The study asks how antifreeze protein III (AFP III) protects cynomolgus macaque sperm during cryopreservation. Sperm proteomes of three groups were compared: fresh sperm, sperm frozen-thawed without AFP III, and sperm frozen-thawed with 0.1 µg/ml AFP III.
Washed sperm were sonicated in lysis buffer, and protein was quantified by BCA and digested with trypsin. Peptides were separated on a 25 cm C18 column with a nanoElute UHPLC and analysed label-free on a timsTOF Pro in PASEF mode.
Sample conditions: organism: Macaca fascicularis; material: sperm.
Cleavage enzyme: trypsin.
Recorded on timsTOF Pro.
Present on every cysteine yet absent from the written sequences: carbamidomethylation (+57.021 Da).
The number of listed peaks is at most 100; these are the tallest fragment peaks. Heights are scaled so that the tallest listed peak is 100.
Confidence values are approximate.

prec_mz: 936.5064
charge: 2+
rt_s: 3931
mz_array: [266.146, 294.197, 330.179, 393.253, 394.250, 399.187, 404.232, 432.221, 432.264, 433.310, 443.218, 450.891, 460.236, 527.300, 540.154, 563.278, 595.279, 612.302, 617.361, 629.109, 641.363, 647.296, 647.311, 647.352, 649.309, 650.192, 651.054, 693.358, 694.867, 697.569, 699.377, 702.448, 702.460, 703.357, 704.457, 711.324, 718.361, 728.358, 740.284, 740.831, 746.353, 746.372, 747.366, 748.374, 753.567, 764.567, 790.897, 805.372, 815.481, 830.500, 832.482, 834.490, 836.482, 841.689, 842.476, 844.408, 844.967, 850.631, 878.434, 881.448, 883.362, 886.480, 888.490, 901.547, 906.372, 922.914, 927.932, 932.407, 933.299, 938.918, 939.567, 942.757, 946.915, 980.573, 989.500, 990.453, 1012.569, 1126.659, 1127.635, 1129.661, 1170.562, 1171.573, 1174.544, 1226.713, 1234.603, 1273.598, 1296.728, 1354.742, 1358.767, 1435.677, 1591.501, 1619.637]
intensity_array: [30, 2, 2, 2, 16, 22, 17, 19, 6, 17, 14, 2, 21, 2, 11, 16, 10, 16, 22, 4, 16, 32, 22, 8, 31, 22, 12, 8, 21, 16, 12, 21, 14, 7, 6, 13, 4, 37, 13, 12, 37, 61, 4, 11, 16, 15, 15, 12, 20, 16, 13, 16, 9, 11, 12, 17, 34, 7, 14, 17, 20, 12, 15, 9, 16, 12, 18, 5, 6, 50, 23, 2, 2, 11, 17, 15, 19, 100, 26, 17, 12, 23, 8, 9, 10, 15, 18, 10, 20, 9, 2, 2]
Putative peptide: PSVFSEVPQAQPVLVFK
Estimated probability: 0.70
Observed mass: 1870.998 Da
Assigned peaks: 393.25: y3 +VFK, 702.46: y6 +PVL, 830.50: y7 +Q, 901.55: y8 +A, 1126.66: y10 +PQ, 647.30: b6, 746.37: b7 +V, 1170.56: b11, 1012.57: y9-NH3, 266.15: b3-H2O, 728.36: b7-H2O